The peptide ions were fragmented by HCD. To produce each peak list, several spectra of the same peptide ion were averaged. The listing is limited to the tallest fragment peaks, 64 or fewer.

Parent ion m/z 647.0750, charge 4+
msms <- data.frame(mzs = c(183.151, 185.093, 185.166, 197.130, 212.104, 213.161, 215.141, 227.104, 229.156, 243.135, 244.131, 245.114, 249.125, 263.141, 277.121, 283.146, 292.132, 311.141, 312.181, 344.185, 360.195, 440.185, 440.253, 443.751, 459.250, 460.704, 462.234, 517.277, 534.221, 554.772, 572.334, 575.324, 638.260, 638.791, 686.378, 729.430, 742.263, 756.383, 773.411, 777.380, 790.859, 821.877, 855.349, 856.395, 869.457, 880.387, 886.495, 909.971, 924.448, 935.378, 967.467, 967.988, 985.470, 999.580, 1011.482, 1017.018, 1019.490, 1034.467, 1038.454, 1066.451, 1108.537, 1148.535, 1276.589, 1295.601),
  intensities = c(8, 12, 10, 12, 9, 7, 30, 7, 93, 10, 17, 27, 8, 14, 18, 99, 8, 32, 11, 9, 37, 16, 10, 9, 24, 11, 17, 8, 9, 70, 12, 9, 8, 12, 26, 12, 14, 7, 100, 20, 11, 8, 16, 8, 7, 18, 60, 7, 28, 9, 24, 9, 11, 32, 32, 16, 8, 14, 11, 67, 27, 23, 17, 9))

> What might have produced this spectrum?
YFEIVDERGDAYQLLSNLFHR
Match confidence: 99%
Other possibilities: n/a

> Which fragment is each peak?
312.18: y2 +HR
459.25: y3 +F
572.33: y4 +L
686.38: y5 +N
773.41: y6 +S
886.50: y7 +L
443.75: y7²⁺
999.58: y8 +L
909.97: y15²⁺
1017.02: y17²⁺ +VD
311.14: b2 +YF
440.19: b3 +E
1295.60: b11
756.38: y6-NH3
283.15: a2
462.23: int(SNLF)